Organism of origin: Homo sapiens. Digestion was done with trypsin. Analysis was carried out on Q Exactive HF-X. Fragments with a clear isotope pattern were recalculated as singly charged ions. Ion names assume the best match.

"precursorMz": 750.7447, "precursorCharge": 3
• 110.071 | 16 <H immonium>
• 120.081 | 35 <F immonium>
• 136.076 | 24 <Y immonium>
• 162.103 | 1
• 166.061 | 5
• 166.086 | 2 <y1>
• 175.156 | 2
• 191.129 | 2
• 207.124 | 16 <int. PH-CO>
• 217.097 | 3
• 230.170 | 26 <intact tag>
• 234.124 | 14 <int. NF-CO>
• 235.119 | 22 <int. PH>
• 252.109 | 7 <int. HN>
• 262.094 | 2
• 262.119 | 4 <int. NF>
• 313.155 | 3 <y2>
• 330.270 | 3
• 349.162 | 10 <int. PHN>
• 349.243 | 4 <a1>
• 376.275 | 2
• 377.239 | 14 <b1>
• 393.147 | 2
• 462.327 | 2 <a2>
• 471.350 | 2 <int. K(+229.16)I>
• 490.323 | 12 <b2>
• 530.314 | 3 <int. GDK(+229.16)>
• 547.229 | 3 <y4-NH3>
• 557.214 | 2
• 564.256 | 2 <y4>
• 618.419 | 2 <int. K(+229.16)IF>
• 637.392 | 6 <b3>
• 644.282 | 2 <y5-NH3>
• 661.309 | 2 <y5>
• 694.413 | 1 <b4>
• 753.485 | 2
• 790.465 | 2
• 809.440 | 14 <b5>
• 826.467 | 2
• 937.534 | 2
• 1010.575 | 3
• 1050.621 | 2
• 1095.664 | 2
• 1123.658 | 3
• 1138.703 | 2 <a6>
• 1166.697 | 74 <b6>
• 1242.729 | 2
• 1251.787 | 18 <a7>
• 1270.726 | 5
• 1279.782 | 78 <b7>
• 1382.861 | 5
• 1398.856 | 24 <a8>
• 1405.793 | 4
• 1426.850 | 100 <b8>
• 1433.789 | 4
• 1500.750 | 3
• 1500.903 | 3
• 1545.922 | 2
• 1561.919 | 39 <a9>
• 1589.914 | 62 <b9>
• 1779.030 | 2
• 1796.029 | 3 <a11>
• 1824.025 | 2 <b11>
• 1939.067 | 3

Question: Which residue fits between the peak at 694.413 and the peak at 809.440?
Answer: A gap of 115.027 fits aspartate (D), residue mass 115.027.

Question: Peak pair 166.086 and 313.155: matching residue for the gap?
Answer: The separation is 147.069, consistent with phenylalanine (F) at residue mass 147.068.

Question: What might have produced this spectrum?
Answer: (+229.16)-FIFGDK(+229.16)IFYPHNFF (confidence 99%)

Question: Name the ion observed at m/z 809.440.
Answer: m/z 809.440 is due to b5, that is, the first 5 residues (FIFGD), charge 1+.

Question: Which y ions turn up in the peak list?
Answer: y1, y2, y4 and y5.